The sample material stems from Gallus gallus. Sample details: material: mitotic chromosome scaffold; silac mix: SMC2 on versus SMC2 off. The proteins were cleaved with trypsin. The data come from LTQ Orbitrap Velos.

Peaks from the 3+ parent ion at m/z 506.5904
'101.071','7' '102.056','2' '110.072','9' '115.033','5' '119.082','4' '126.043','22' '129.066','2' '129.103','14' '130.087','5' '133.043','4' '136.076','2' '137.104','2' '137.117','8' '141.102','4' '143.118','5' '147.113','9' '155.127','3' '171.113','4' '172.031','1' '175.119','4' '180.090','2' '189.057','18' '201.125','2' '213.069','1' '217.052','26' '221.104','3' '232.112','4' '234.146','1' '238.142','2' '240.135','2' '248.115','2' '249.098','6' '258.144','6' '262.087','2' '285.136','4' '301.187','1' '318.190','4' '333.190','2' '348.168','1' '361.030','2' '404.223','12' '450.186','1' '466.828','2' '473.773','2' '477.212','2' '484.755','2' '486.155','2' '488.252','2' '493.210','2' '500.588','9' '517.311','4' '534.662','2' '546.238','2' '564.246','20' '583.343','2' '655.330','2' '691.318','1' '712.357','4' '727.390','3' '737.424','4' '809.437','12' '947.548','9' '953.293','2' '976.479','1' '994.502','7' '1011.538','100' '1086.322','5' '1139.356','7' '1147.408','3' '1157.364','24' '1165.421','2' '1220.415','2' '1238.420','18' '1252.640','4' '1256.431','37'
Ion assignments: y1 +K(+8) at 155.127, y2 +Y at 318.190, y4 +K(+8)E at 583.343, y6 +PE at 809.437, y10 at 1252.640, y1-18 at 137.117, b2-18 at 248.115, b2-17 at 249.098, b3-17 at 348.168, b4-17 at 477.212, b5-17 at 564.246, b6-18 at 691.318, a1 at 101.071, prec-18^3+ at 500.588, E immonium at 102.056, H immonium at 110.072, Y immonium at 136.076
Top candidate: QHVESQPEK(+8)EYK(+8) (prob. 85%)
Mass error: +0.1 ppm; Share of listed intensity explained: 18%; Backbone bonds with an ion: 5 of 11